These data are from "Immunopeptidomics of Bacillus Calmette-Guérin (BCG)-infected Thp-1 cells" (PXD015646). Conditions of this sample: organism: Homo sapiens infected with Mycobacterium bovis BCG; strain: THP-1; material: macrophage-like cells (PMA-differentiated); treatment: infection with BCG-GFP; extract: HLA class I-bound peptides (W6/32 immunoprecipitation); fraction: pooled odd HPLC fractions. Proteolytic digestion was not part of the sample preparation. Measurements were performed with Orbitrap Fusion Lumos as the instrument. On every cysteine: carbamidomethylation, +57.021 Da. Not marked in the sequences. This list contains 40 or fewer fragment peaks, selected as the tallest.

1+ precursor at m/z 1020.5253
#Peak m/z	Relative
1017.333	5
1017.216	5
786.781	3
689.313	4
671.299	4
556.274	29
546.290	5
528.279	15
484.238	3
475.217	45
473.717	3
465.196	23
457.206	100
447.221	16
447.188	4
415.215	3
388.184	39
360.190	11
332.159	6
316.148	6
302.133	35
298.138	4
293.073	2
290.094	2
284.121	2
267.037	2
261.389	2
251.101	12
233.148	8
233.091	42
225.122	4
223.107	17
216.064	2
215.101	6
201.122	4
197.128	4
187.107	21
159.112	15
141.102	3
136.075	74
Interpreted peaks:
y2 +TL: 233.15
b2 +(pyro)-QL: 225.12
b3 +Y: 388.18
b4 +S: 475.22
b6 +VD: 689.31
b4-18: 457.21
b5-18: 556.27
b6-18: 671.30
a2: 197.13
a3: 360.19
a4: 447.22
internal SV-28: 159.11
internal SV: 187.11
internal VT: 201.12
internal VD: 215.10
internal YS-28: 223.11
internal YS-18: 233.09
internal YS: 251.10
internal SVD-18: 284.12
internal DVT-18: 298.14
internal SVD: 302.13
internal DVT: 316.15
internal VDVT: 415.22
internal YSVD: 465.20
imm(Y): 136.08
Top hit: (pyro)-QLYSVDVTL
Match confidence: 0.99
Calculated mass: 1019.5175 Da
Precursor error: +0.5 ppm
Cleavages seen: 5 of 8
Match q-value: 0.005
Source protein: Zinc finger protein RFP (TRIM27, P14373)
Position in protein: 312-320
Order taken from the database: Q1-L2, V5-D6, T8-L9